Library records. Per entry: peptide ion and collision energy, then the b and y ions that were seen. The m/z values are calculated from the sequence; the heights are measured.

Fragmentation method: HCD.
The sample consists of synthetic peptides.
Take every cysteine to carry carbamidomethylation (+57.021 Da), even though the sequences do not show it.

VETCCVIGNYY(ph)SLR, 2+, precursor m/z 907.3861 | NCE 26
175.119 4 y1
229.118 8 b2
330.166 3 b3
375.235 9 y3
490.197 2 b4
618.265 12 y4
650.227 8 b5
662.791 3 y10^2+
742.807 4 y11^2+
749.296 13 b6
781.328 12 y5
793.331 11 y12^2+
862.380 9 b7
895.371 12 y6
952.392 100 y7
1065.476 54 y8
1164.545 11 y9
1324.576 12 y10
1484.606 2 y11

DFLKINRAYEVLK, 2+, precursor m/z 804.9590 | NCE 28
147.113 80 y1
260.197 60 y2
263.103 40 b2
359.265 20 y3
376.187 20 b3
488.308 10 y4
617.366 50 b5
625.830 70 b10^2+
673.911 20 y11^2+
675.364 100 b11^2+
731.906 60 b12^2+
747.446 90 y12^2+
992.552 10 y8
1105.636 20 y9
1121.610 10 b9
1233.731 20 y10
1250.653 20 b10
1349.721 20 b11
1462.805 10 b12

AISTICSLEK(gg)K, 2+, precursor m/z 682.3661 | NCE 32
147.113 7 y1
185.128 36 b2
272.160 9 b3
373.208 9 b4
389.251 37 y2
439.724 5 y6^2+
486.292 2 b5
496.266 5 y7^2+
518.293 20 y3
546.790 2 y8^2+
590.306 7 y9^2+
631.377 13 y4
646.323 1 b6
718.409 43 y5
733.355 3 b7
878.440 100 y6
991.524 34 y7
1092.572 20 y8
1179.604 59 y9

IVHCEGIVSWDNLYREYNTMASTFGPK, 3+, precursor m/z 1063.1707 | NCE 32
147.113 18 y1
244.166 65 y2
301.187 77 y3
350.219 92 b3
448.255 37 y4
510.249 16 b4
549.303 14 y5
636.335 33 y6
639.292 17 b5
696.313 34 b6
707.372 17 y7
809.397 29 b7
908.466 18 b8
946.454 76 y16^2+
1003.967 13 y17^2+
1097.007 17 y18^2+
1140.523 59 y19^2+
1190.057 40 y20^2+
1246.599 12 y21^2+
1275.110 84 y22^2+
1339.631 51 y23^2+
1410.647 12 b12
1419.647 100 y24^2+
1488.176 16 y25^2+

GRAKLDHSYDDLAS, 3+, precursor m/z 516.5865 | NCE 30
106.050 24 y1
177.087 11 y2
389.720 5 b7^2+
433.236 3 b8^2+
514.767 3 b9^2+
572.281 7 b10^2+
629.794 100 b11^2+
641.373 4 b6
686.336 74 b12^2+
721.855 28 b13^2+